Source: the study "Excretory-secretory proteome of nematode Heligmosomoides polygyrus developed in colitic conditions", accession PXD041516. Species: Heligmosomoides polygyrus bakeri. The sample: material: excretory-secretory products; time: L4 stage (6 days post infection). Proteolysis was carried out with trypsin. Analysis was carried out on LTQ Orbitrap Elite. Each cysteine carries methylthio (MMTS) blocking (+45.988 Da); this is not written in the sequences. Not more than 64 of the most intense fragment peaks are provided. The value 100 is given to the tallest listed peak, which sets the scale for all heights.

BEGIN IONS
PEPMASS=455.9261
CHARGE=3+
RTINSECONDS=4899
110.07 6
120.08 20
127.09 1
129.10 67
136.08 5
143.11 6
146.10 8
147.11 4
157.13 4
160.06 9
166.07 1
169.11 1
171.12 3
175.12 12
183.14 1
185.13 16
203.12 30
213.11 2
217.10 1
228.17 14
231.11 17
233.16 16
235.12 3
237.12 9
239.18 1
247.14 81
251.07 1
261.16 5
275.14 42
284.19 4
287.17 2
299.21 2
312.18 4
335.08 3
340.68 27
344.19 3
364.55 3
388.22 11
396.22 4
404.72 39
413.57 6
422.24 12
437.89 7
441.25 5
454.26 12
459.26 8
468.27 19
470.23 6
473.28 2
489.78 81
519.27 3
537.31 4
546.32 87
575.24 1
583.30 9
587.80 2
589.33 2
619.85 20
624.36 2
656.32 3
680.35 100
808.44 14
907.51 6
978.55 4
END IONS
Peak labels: 312.18: y2 +HR; 468.27: y4 +GV; 583.30: y5 +D; 680.35: y6 +P; 340.68: y6^2+; 808.44: y7 +K; 404.72: y7^2+; 907.51: y8 +V; 454.26: y8^2+; 978.55: y9 +A; 489.78: y9^2+; 546.32: y10^2+ +I; 364.55: y10^3+; 619.85: y11^2+ +F; 413.57: y11^3+; 275.14: b2 +[Delta:H(2)C(2)]-TF; 388.22: b3 +I; 459.26: b4 +A; 537.31: y10-H2O^2+; 441.25: b4-H2O; 247.14: a2; 185.13: internal IA; 228.17: internal VK; 233.16: internal FI-CO; 261.16: internal FI; 299.21: internal AVK; 110.07: imm H; 120.08: imm F
Sequences that fit:
  [Delta:H(2)C(2)]-TFIAVKPDGVHR	weak, 55%